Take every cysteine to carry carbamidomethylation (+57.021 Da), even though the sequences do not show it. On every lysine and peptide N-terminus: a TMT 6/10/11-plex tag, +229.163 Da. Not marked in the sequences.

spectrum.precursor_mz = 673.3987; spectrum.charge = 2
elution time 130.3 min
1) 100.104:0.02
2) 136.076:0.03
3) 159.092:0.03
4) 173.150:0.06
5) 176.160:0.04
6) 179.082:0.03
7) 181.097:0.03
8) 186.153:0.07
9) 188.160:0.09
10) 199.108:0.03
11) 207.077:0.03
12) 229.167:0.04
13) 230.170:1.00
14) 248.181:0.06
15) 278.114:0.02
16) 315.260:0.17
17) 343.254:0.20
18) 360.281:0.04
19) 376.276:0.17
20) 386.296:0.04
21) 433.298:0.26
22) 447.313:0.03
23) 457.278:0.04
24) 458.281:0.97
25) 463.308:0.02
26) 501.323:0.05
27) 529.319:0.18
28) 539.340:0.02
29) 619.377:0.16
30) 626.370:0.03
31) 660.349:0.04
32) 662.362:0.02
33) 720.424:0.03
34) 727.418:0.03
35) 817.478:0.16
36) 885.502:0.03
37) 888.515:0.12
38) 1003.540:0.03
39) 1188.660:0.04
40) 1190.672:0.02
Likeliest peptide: LDAPTWGK (confidence 99%)
Formula: C57[13C]8H102N12[15N]2O16
Mass error: +1.6 ppm
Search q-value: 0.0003
Measured neutral mass: 1344.783 Da
Residues the ladder does not order: none
Fragment annotation: 159.09 imm(W); 181.10 int PT-H2O; 199.11 int PT; 230.17 intact tag; 315.26 a1; 343.25 b1; 376.28 y1; 433.30 y2; 458.28 b2; 501.32 a3; 529.32 b3; 619.38 y3; 626.37 b4; 720.42 y4; 727.42 b5; 817.48 y5; 888.52 y6; 1003.54 y7

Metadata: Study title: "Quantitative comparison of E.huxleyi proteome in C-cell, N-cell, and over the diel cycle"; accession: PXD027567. The sample analysed here came from Emiliania huxleyi. The digestion used trypsin. How were the spectra acquired? On Q Exactive HF, using HCD.